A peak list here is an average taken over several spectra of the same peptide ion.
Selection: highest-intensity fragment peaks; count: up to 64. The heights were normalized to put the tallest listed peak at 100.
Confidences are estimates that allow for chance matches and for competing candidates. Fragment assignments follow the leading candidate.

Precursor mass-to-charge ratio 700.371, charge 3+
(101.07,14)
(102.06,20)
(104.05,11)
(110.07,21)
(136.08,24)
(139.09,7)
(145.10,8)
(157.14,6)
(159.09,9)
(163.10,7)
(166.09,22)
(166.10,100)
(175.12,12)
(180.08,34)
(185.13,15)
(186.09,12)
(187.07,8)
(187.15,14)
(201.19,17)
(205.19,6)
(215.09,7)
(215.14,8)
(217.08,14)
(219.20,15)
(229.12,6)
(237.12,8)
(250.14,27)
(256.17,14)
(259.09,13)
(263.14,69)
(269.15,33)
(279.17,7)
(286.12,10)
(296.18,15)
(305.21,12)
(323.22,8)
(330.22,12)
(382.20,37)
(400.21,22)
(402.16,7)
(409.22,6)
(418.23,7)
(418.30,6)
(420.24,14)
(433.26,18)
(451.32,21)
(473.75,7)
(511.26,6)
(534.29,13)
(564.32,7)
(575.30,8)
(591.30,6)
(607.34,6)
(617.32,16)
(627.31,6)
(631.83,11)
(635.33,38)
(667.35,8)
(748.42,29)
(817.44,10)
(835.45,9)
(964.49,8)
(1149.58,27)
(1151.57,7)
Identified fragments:
mz,ion
166.09,y1+ +F
279.17,y2+ +I
511.26,y4+ +MT
420.24,b1+ +(+304.21)-D
534.29,b2+ +N
635.33,b3+ +T
748.42,b4+ +I
835.45,b5+ +S
964.49,b6+ +E
1149.58,b8+ +GQ
617.32,b3-H2O+
817.44,b5-H2O+
607.34,a3+
256.17,internal IAA
402.16,internal SEGQ
101.07,immonium Q
102.06,immonium E
104.05,immonium M
305.21,tag ion
Peptide candidates:
- (+304.21)-DNTISEGQIAALAMTIF: 99%
Modified residues: an iTRAQ 8-plex tag on the N-terminus
Intensity explained: 28%
Bonds covered: 10 of 16
Protein match: Thymidine phosphorylase (deoA, P07650)
Protein positions: 31-47
Taxon: Escherichia coli
Order taken from the database: G7-Q8, I9-A13, M14-T15

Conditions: Derived from Escherichia coli. These are HCD spectra.